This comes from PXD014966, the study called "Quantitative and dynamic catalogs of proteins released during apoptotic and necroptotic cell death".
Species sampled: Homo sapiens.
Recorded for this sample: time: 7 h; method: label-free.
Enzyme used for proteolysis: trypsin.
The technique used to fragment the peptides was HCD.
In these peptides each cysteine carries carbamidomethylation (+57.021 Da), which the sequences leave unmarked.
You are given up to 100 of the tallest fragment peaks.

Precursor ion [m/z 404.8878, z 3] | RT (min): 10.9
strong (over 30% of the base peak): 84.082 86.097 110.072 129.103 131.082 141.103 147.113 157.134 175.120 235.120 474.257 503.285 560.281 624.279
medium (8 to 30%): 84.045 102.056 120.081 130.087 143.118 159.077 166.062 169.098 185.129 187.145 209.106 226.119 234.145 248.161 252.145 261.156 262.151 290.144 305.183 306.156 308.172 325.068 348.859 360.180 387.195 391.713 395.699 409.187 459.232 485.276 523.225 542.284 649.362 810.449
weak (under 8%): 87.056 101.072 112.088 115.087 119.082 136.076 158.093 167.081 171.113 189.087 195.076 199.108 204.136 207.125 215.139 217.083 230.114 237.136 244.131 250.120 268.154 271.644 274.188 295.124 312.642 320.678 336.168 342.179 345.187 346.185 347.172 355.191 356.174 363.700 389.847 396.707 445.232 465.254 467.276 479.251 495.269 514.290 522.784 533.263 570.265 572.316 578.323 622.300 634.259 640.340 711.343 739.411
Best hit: PAPHAVHPTGTK
Assignment confidence: 99%
Mods: none
Formula: C54H85N17O15
Precursor mass error: +0.4 ppm
Matched intensity: 35%
Bonds covered: 9 of 11
Organism: Homo sapiens
Order not fixed by the main ion series: P1-A2, P8-T9
Peak labels: imm K-NH3 at 84.08 | imm H at 110.07 | y1-H2O at 129.10 | y1-NH3 at 130.09 | a2 at 141.10 | y1 at 147.11 | b2 at 169.10 | y2 at 248.16 | y5 2+ at 252.15 | y3 at 305.18 | internal APH at 306.16 | internal HAV at 308.17 | y6 2+ at 320.68 | internal HPT at 336.17 | y10 3+ at 348.86 | internal HAVH at 445.23 | y9-H2O 2+ at 465.25 | y9 2+ at 474.26 | y5-H2O at 485.28 | y5 at 503.29 | y10 2+ at 522.78 | internal PHAVH at 542.28 | y6 at 640.34 | y7 at 739.41 | y8 at 810.45